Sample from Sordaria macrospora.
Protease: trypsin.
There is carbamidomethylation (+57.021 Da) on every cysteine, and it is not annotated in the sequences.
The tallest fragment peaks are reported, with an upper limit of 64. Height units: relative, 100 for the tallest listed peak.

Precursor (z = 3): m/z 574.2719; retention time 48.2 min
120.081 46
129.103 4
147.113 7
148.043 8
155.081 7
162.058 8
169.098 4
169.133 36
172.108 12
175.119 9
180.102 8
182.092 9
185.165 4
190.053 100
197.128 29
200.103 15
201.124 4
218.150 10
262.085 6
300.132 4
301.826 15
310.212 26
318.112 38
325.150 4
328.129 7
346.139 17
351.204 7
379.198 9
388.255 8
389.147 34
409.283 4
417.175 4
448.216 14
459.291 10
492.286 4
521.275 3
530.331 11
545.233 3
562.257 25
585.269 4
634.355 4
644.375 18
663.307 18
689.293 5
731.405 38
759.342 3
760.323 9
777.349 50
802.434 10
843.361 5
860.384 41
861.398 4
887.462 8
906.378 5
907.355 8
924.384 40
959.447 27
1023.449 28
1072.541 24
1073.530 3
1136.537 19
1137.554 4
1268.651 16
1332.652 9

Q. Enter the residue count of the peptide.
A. Length: 15 residues.

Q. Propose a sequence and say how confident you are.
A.
* [Acetyl]-M[Oxidation]QAPVLVM[Oxidation]NTNSGER, 99%

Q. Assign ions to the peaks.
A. 162.06 [a1], 169.10 [int AP], 169.13 [int PV-CO], 172.11 [int QA-CO], 175.12 [y1], 190.05 [b1], 197.13 [int PV], 200.10 [int QA], 262.09 [int M[Oxidation]N], 310.21 [int PVL], 318.11 [b2], 325.15 [b3-CH4SO], 389.15 [b3], 409.28 [int PVLV], 417.18 [int NTNS], 448.22 [y4], 521.28 [b5-CH4SO], 545.23 [y5-NH3], 562.26 [y5], 585.27 [b5], 634.36 [b6-CH4SO], 663.31 [y6], 759.34 [y7-H2O], 760.32 [y7-NH3], 777.35 [y7], 860.38 [y8-CH4SO], 906.38 [y8-H2O], 907.36 [y8-NH3], 924.38 [y8], 1023.45 [y9], 1072.54 [y10-CH4SO], 1136.54 [y10], 1268.65 [y12-CH4SO], 1332.65 [y12]

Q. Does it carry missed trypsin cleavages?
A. Missed sites: 0.